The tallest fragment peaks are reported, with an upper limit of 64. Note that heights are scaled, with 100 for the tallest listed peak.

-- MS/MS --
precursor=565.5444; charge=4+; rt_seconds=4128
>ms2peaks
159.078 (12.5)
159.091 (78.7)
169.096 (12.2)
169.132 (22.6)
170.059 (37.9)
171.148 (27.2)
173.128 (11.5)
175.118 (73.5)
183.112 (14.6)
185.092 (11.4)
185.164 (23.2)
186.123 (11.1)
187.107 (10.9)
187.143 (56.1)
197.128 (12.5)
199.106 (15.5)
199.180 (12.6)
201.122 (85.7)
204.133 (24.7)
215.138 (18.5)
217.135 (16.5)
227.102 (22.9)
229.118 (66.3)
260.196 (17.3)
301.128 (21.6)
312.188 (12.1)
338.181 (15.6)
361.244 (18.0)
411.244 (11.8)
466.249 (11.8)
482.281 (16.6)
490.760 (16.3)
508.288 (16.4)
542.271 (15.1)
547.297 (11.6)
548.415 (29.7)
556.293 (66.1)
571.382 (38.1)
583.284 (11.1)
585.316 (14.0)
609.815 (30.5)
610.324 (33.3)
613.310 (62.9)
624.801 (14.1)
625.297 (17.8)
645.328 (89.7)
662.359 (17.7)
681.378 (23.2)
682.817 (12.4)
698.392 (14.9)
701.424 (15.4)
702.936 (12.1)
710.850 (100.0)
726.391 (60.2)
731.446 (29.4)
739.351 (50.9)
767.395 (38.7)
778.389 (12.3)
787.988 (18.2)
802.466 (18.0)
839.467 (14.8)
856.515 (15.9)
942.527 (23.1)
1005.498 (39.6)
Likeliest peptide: HYLGAALLMAGRPAEAEAVYR
Assignment confidence: very high, 99%
Modifications: none
Elemental formula: C101H159N29O28S
Theoretical neutral mass: 2258.1630 Da
Precursor error: -6.4 ppm
Explained intensity: 34%
Cleavages seen: 11 of 20
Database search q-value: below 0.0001
Protein match: Uncharacterized protein (NITMOv2_4828, A0A0K2GJT0)
Residues: 503-523
Neutral mass: 2258.148 Da
Stretches of unproven order: H1-Y2, L3-A5, G11-R12, P13-E17, A18-V19
Peak annotations:
y_13^2+ 710.85
y_12^2+ 645.33
y_1 175.12
b_6 613.31
b_7 726.39
y_9 1005.50
y_14^2+ 767.40
y_11^2+ 609.82
b_2 301.13
y_4 508.29
y_2 338.18
b_5 542.27
a_7 698.39
b_8 839.47
a_6 585.32

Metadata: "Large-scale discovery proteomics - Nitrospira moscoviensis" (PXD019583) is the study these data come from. In terms of species, the sample is from Nitrospira moscoviensis. Conditions of this sample: run type: fraction series; strain: M-1; genome: NZ_CP011801.1; material: cells; medium: NOB mineral salts medium with nitrite; setting: membrane bioreactor, steady state; extract: soluble protein fraction, high pH reversed-phase fractionated; fraction: high pH fraction 6. Peptides were produced with trypsin as the protease. Instrument of acquisition: Q Exactive.